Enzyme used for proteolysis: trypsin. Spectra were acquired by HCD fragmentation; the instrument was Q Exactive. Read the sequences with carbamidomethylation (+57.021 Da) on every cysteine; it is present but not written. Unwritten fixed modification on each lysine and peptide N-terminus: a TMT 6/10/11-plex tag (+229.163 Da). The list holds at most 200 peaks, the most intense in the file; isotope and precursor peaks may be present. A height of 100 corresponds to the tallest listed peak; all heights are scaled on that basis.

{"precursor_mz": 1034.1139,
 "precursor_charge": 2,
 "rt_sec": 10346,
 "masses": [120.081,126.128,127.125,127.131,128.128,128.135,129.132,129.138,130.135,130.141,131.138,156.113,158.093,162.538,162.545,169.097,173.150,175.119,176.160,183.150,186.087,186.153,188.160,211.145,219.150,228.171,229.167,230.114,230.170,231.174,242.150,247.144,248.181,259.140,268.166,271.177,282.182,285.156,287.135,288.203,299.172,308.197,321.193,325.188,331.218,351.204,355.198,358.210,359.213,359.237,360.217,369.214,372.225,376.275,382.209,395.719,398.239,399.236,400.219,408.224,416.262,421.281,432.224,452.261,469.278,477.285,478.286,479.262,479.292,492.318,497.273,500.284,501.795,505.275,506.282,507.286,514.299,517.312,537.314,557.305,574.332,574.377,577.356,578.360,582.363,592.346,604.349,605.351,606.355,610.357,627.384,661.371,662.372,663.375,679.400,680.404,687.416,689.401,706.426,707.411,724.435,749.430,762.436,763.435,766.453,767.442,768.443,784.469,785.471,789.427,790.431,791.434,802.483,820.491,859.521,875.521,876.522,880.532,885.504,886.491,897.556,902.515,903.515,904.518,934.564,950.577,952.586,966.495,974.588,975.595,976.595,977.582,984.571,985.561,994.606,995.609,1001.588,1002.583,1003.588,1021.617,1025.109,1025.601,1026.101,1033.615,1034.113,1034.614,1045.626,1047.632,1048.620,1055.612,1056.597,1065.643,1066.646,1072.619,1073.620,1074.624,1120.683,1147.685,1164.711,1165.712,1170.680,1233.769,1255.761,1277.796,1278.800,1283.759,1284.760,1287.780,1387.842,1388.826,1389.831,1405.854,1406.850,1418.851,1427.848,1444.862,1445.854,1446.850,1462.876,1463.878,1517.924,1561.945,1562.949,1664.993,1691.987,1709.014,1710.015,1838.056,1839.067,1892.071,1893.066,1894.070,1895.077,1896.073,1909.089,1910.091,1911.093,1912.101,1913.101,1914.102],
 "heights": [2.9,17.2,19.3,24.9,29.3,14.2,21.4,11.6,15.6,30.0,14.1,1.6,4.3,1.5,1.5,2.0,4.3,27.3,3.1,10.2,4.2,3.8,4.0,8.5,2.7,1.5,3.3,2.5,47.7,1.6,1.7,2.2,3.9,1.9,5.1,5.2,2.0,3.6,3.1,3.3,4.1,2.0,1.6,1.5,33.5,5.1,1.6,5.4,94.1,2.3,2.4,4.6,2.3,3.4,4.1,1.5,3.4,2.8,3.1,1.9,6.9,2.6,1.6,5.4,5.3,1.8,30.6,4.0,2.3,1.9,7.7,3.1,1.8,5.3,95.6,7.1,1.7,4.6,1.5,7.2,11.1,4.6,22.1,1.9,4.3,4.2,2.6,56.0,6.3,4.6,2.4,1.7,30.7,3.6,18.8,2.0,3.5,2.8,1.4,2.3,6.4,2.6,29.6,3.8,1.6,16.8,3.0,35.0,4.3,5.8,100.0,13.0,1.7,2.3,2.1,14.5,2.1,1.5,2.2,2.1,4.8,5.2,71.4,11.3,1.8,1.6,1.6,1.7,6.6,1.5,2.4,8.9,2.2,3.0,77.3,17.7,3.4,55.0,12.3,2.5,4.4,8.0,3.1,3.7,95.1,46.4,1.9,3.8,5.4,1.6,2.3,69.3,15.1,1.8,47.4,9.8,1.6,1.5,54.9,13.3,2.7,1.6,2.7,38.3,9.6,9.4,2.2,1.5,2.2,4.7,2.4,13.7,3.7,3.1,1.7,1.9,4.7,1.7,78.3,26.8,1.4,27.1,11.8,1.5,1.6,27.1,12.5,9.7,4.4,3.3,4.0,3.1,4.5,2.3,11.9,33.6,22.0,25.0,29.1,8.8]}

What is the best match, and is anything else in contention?
- EFVGQLVAPLPLGTGALR | 99%

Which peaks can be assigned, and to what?
175.12  y1
288.20  y2
359.24  y3
416.26  y4
517.31  y5
574.33  y6
687.42  y7
784.47  y8
897.56  y9
994.61  y10
1065.64  y11
1164.71  y12
1277.80  y13
1405.85  y14
1462.88  y15
1561.95  y16
359.21  b1
506.28  b2
605.35  b3
662.37  b4
790.43  b5
903.52  b6
1002.58  b7
1073.62  b8
1170.68  b9
1283.76  b10
158.09  y1-NH3
271.18  y2-NH3
399.24  y4-NH3
500.28  y5-NH3
557.31  y6-NH3
766.45  y8-H2O
767.44  y8-NH3
880.53  y9-NH3
976.60  y10-H2O
977.58  y10-NH3
1047.63  y11-H2O
1048.62  y11-NH3
1147.69  y12-NH3
1387.84  y14-H2O
1388.83  y14-NH3
1444.86  y15-H2O
1445.85  y15-NH3
885.50  b6-H2O
886.49  b6-NH3
984.57  b7-H2O
985.56  b7-NH3
1055.61  b8-H2O
1056.60  b8-NH3
331.22  a1
478.29  a2
577.36  a3
762.44  a5
875.52  a6
974.59  a7
1045.63  a8
1255.76  a10
1025.11  prec-H2O++
1025.60  prec-NH3++
1034.11  prec++
169.10  internal AP
183.15  internal PL-CO
186.09  internal GQ
211.15  internal PL
219.15  internal FV-CO
230.11  internal TGA
242.15  internal QL
247.14  internal FV
268.17  internal VAP
282.18  internal APL
285.16  internal VGQ
287.14  internal GTGA
299.17  internal GQL
308.20  internal PLP
369.21  internal PLGT
398.24  internal VGQL
421.28  internal PLPL
432.22  internal FVGQ
497.27  internal PLGTGA
120.08  imm(F)
230.17  tag ion
126.13  reporter ion
127.13  reporter ion
127.13  reporter ion
128.13  reporter ion
128.14  reporter ion
129.13  reporter ion
129.14  reporter ion
130.14  reporter ion
130.14  reporter ion
131.14  reporter ion
231.17  tag ion isotope
360.22  b1 isotope
479.29  a2 isotope
507.29  b2 isotope
578.36  a3 isotope
606.36  b3 isotope
663.38  b4 isotope
763.44  a5 isotope
768.44  y8-NH3 isotope
785.47  y8 isotope
791.43  b5 isotope
876.52  a6 isotope
904.52  b6 isotope
975.60  a7 isotope
995.61  y10 isotope
1003.59  b7 isotope
1026.10  prec-NH3++ isotope
1034.61  prec++ isotope
1066.65  y11 isotope
1074.62  b8 isotope
1165.71  y12 isotope
1278.80  y13 isotope
1284.76  b10 isotope
1389.83  y14-NH3 isotope
1406.85  y14 isotope
1446.85  y15-NH3 isotope
1463.88  y15 isotope
1562.95  y16 isotope

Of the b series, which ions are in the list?
b1, b2, b3, b4, b5, b6, b7, b8, b9 and b10.